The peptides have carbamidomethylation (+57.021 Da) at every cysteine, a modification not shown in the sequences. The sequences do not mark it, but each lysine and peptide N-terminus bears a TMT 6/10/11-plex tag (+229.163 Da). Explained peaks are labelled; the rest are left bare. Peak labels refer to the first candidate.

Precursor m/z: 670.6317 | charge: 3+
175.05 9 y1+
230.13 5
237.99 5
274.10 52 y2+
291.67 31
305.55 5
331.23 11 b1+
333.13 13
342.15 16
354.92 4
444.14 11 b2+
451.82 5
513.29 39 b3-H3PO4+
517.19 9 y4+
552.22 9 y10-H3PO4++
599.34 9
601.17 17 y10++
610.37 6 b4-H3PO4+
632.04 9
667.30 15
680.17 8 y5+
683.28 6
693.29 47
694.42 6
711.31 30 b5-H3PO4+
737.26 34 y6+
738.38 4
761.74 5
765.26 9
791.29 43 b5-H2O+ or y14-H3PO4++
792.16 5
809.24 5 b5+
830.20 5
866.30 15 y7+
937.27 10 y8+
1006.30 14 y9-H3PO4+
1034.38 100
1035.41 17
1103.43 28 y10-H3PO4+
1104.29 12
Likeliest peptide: TLS[Phospho]PTPS[Phospho]AEGYQDVR [90%] / TLS[Phospho]PT[Phospho]PSAEGYQDVR [5%]
The site of the modification is ambiguous.
Modifications: phosphorylation on S3 and phosphorylation on S7
Precursor mass error: -0.7 ppm
From protein: Actin-binding LIM protein 1 (ABLIM1, O14639)
Location: 429-443
Stretches of unproven order: S3-T5, P6-S7, Q12-D13

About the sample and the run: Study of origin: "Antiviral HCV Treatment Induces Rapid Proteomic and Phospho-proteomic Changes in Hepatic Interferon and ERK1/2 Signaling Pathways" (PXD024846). Organism(s): Homo sapiens. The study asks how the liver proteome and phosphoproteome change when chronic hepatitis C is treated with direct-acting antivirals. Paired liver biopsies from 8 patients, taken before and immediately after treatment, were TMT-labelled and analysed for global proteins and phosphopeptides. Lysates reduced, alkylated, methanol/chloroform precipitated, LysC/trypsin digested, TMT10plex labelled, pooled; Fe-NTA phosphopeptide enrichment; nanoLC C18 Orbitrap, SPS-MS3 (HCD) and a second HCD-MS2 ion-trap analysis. Sample details: material: liver biopsy; clinical group: chronic hepatitis C virus infection; treatment: before and after direct-acting antiviral therapy mixed in TMT plex. Data were collected on Orbitrap Fusion. Expect fragment mass errors of up to 0.5 m/z.